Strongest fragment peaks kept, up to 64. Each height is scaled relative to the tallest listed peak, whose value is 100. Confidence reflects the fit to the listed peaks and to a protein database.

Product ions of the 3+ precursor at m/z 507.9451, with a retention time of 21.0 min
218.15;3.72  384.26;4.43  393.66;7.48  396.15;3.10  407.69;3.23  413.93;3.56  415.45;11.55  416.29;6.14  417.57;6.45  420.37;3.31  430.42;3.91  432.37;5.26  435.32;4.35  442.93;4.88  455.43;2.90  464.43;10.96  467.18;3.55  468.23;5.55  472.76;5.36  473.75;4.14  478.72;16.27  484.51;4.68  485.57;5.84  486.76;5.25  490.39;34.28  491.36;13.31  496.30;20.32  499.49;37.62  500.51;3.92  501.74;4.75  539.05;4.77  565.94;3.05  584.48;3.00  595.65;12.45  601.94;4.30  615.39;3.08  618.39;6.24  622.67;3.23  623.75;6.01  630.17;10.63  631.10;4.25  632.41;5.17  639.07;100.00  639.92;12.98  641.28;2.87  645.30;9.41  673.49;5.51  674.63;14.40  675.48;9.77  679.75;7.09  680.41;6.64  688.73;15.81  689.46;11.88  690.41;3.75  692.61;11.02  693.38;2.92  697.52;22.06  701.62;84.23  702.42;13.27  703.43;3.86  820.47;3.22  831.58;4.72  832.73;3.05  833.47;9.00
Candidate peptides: {"C[+71.0371]ASIQKFGERALK": "fairly high"}
Modifications: propionamide on C1
Mass error: +0.1 ppm
Matched intensity: 23%
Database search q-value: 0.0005
Source protein: Albumin (ALB, P02769)
Taxon: Bos taurus
Measured neutral mass: 1520.813 Da
Marked peaks:
218.15 a2
595.65 y10^2+
639.07 y11^2+
673.49 y6
674.63 y12^2+
688.73 b12^2+
820.47 y7

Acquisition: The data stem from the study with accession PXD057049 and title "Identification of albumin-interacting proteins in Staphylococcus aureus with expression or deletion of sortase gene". organism=Staphylococcus aureus. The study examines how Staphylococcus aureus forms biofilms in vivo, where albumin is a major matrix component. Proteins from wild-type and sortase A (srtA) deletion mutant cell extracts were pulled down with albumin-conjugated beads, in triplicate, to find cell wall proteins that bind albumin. The sample: genotype: srtA deletion; treatment: albumin bait; extract: albumin pull-down. Digestion: trypsin. MS instrument: LTQ Orbitrap Elite | fragmentation: CID. The fragment scans are low resolution (about ±0.5 m/z).